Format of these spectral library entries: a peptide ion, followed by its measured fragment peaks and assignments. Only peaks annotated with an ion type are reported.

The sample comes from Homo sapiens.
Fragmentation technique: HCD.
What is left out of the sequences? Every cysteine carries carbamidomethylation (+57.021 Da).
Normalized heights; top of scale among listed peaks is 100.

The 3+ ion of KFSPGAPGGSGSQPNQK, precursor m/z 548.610
-----
959.446		27.7 <y10>
943.463		5.2 <b11>
942.431		5.5 <y10-17>
941.441		7.5 <y10-18>
902.430		12.4 <y9>
886.442		7.0 <b10>
845.406		8.2 <y8>
799.403		6.5 <b9>
758.377		24.5 <y7>
741.350		5.0 <y7-17>
701.360		11.3 <y6>
597.300		12.0 <y5-17>
588.312		81.4 <b6>
570.306		13.6 <b6-18>
560.317		7.7 <a6>
528.755		46.5 <y11(2+)>
520.248		17.6 <y11-18(2+) 13C>
519.749		17.6 <y11-18(2+)>
517.276		6.4 <b5>
486.265		100.0 <y4>
469.239		15.7 <y4-17>
468.256		4.7 <y4-18>
442.715		4.0 <y9-18(2+)>
389.213		6.5 <y3>
363.200		13.5 <b3>
340.160		17.1 <QPN internal>
313.148		13.3 <SQP internal>
299.134		8.4 <PGGS internal>
276.170		6.6 <b2>
275.170		6.3 <y2>
258.144		6.6 <y2-17>
243.636		10.3 <y4(2+)>
242.113		5.0 <SPG internal>
226.118		26.0 <QP internal>
212.102		19.7 <PN internal>
155.081		21.6 <PG internal>
147.112		6.3 <y1>
129.102		12.2 <y1-18>
127.086		4.7 <PG-28 internal>
120.081		12.6 <immonium F>
-----
Estimated probability: 99%